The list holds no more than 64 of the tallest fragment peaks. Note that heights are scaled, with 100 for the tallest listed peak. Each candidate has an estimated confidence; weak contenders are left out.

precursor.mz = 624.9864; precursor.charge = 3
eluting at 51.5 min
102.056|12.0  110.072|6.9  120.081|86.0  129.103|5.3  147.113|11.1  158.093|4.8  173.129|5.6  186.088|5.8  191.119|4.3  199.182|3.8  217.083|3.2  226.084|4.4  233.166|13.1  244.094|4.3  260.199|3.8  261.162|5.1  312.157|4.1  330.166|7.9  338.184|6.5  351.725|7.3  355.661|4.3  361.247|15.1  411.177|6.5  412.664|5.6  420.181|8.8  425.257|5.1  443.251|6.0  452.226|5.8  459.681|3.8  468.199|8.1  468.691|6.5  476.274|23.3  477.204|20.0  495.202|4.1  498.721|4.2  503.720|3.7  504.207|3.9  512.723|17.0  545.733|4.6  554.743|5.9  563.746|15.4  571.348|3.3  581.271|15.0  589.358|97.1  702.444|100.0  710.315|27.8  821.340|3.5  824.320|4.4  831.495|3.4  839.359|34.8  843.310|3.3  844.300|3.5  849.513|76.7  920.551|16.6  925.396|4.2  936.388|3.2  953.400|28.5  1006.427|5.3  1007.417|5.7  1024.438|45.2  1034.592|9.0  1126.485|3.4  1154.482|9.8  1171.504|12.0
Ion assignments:
  702.44 y6
  589.36 y5
  120.08 imm F
  849.51 y7
  1024.44 b9
  839.36 b7
  953.40 b8
  710.32 b6
  476.27 y4
  477.20 b8^2+
  512.72 b9^2+
  920.55 y8
  361.25 y3
  581.27 b5
  233.17 int(FI-CO)
  1171.50 b10
  102.06 imm E
  147.11 y1
  1154.48 b10-NH3
  1034.59 y9
  420.18 b7^2+
  468.20 b8-H2O^2+
  330.17 int(LDT)
  351.73 y6^2+
  110.07 imm H
  411.18 b7-H2O^2+
  468.69 b8-NH3^2+
  338.18 b3
  443.25 int(ILDT)
  452.23 b4
  186.09 int(NA)
  1007.42 b9-NH3
  173.13 a2
  1006.43 b9-H2O
  129.10 y1-H2O
  261.16 int(FI)
  425.26 y7^2+
  158.09 int(NA-CO)
  226.08 int(NE-H2O)
  244.09 int(NE)
  355.66 b6^2+
  312.16 int(LDT-H2O)
  504.21 b9-NH3^2+
  260.20 y2
  503.72 b9-H2O^2+
  821.34 b7-H2O
  831.50 y7-H2O
  571.35 y5-H2O
  217.08 int(DT)
Plausible peptides: {"SIHNEEENAFILDTLK": "99%"}
Bond coverage: 13 of 15; Protein match: CD302 antigen (CD302, Q8IX05); Residues: 65-80; Organism: Homo sapiens; Residues the ladder does not order: S1-H3

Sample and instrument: Organism(s): Homo sapiens. Sample details: clinical group: histologically normal; time: adult; material: liver; extract: basic reversed-phase peptide fractionation; method: basic reversed-phase fractionation, LTQ Orbitrap Velos; fraction: 03. Fragmentation was done with HCD.